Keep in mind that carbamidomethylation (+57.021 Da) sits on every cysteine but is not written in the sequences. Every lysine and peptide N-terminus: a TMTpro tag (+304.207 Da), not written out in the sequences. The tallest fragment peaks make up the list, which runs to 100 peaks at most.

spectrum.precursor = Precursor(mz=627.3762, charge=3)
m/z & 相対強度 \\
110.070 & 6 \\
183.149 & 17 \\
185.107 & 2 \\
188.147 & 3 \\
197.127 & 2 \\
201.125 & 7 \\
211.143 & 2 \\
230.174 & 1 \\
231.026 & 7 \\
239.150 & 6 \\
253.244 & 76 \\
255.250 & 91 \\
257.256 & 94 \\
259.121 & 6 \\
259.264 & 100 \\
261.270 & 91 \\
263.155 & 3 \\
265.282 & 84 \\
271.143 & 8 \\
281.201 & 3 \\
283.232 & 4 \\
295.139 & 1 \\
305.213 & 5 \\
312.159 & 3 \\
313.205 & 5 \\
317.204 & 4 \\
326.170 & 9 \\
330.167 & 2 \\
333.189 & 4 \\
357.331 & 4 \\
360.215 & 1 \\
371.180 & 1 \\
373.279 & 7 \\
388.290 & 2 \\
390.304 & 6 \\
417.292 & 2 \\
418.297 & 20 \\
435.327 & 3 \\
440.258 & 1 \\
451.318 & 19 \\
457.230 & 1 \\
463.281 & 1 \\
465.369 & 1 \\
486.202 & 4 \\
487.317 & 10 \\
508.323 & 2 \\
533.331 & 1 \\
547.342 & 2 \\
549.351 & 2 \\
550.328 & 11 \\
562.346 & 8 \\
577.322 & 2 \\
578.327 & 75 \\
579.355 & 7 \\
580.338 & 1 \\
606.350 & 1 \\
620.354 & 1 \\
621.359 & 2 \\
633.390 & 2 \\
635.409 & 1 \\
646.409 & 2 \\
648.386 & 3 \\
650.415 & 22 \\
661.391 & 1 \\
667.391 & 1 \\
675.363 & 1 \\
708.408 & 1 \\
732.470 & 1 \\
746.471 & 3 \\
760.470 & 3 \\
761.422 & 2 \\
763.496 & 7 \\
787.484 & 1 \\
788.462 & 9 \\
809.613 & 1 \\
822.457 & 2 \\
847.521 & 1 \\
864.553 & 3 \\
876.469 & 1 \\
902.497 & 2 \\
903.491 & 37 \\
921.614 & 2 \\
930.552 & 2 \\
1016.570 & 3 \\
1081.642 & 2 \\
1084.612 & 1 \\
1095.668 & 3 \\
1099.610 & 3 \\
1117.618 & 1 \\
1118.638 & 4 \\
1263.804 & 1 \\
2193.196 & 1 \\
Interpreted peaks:
451.318	y1 +K
650.415	y3 +AQ
763.496	y4 +L
864.553	y5 +T
418.297	b1 +L
578.327	b2 +C
788.462	b4 +PI
903.491	b5 +D
1016.570	b6 +I
1117.618	b7 +T
562.346	y2-17
633.390	y3-17
746.471	y4-17
847.521	y5-17
1099.610	b7-18
390.304	a1
550.328	a2
760.470	a4
326.170	int. PID
330.167	int. DIT
486.202	int. CPID
305.213	cleaved tag
Best match: LCPIDITLAQK
Probability correct: 99%
Alternative assignments: nothing close
Modifications: only the fixed ones
Elemental formula: C72[13C]14H148N16[15N]4O23S
Precursor mass error: -1.6 ppm
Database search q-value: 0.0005
Measured neutral mass: 1879.107 Da
Residues the ladder does not order: P3-I4, A9-Q10

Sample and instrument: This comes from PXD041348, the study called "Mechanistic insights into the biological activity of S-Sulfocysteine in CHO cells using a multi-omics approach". In terms of species, the sample is from Cricetulus griseus. The sample: run type: fraction series; strain: CHO-K1 GS; material: cells; extract: tryptic peptides, high pH reversed-phase fraction; fraction: fraction 4. Cleaved with trypsin. The measurements were made on timsTOF Pro.